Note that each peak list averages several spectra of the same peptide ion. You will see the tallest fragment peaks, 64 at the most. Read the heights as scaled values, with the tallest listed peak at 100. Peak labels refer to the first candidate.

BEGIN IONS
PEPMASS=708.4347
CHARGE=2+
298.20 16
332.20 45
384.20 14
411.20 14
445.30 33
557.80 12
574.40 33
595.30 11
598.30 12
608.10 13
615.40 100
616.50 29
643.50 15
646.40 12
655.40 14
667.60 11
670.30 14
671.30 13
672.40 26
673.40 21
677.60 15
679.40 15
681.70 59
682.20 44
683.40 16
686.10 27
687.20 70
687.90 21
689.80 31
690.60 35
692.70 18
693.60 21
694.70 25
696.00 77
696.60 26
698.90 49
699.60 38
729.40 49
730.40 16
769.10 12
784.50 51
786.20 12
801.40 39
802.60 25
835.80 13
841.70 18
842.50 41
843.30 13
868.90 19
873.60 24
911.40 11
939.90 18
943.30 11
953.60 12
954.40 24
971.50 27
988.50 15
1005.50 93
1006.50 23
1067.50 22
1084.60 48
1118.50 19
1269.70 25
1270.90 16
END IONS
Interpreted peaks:
| m/z | ion |
|---|---|
| 332.20 | y3+ |
| 445.30 | y4+ |
| 615.40 | y6+ |
| 729.40 | y7+ |
| 842.50 | y8+ |
| 1005.50 | y9+ |
| 1118.50 | y10+ |
| 298.20 | b3+ |
| 411.20 | b4+ |
| 574.40 | b5+ |
| 801.40 | b7+ |
| 971.50 | b9+ |
| 1084.60 | b10+ |
| 1269.70 | b12+ |
| 598.30 | y6-NH3+ |
| 988.50 | y9-NH3+ |
| 953.60 | b9-H2O+ |
| 699.60 | p-H2O++ |
| 730.40 | y7+ iso1 |
| 802.60 | b7+ iso1 |
| 1006.50 | y9+ iso1 |
Possible peptides:
  IALIYLNGLLGQK 99%
Chemical formula: C67H114N16O17
Source protein: Chitin synthase regulatory factor 3 (chr3, Q09897)
Residues: 717-729
Organism: Schizosaccharomyces pombe
Residues the ladder does not order: I1-L3, G8-L9, G11-Q12

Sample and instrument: Sample source (organism): Schizosaccharomyces pombe. Precursors were fragmented using CID. Fragment m/z values are accurate only to about 0.5.